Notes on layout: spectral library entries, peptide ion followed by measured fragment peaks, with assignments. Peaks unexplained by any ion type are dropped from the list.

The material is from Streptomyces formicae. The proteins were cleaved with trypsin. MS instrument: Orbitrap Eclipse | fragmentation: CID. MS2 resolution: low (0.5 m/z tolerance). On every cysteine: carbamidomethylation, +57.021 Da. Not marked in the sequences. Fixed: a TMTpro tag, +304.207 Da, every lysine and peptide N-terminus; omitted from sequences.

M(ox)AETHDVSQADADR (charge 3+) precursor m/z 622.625
361.2 ... 24 y3 | 431.3 ... 34 y8++ | 476.2 ... 12 y4 | 503.2 ... 100 b6++ | 529.3 ... 14 y5-H2O
547.2 ... 27 y5 | 552.7 ... 49 b7++ | 557.2 ... 39 y10++ | 587.5 ... 89 b8-H2O++ | 607.8 ... 72 y11++
652.3 ... 41 b3 | 660.4 ... 16 b9++ | 675.3 ... 12 y6 | 753.4 ... 65 b4 or b11++ | 762.3 ... 69 y7
846.4 ... 35 b13++ | 861.4 ... 29 y8 | 976.5 ... 56 y9
Posterior probability: 0.99

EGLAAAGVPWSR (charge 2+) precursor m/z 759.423
434.3 ... 32 b1 | 491.2 ... 11 b2 | 528.2 ... 27 y4-NH3 | 545.3 ... 61 y4 | 546.2 ... 6 y4 isotope
576.4 ... 9 a3 | 604.3 ... 30 b3 | 675.4 ... 30 b4 | 676.4 ... 5 b4 isotope | 701.4 ... 30 y6
746.4 ... 26 b5 | 747.5 ... 7 b5 isotope | 750.5 ... 44 p-H2O++ | 772.4 ... 21 y7 | 817.5 ... 20 b6
818.4 ... 5 b6 isotope | 843.5 ... 29 y8 | 874.5 ... 32 b7 | 914.5 ... 41 y9 | 915.4 ... 5 y9 isotope
945.5 ... 15 a8 | 973.5 ... 100 b8 | 974.5 ... 15 b8 isotope | 1027.5 ... 7 y10 | 1084.6 ... 68 y11
1085.6 ... 15 y11 isotope | 1343.7 ... 9 b11
Posterior probability: 0.99

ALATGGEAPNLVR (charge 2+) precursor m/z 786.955
376.2 ... 45 b1 | 489.3 ... 48 b2 | 560.3 ... 32 b3 | 598.2 ... 9 y5 | 661.3 ... 28 b4
669.4 ... 91 y6 | 718.4 ... 9 b5 | 757.3 ... 5 b6-H2O | 775.5 ... 6 b6 | 777.9 ... 35 p-H2O++
855.3 ... 9 y8 | 904.5 ... 76 b7 | 905.5 ... 8 b7 isotope | 912.4 ... 26 y9 | 975.4 ... 49 b8
1013.5 ... 40 y10 | 1014.7 ... 7 y10 isotope | 1084.5 ... 70 y11 | 1197.7 ... 100 y12 | 1198.5 ... 18 y12 isotope
1299.5 ... 10 b11 | 1398.7 ... 27 b12
Posterior probability: 0.99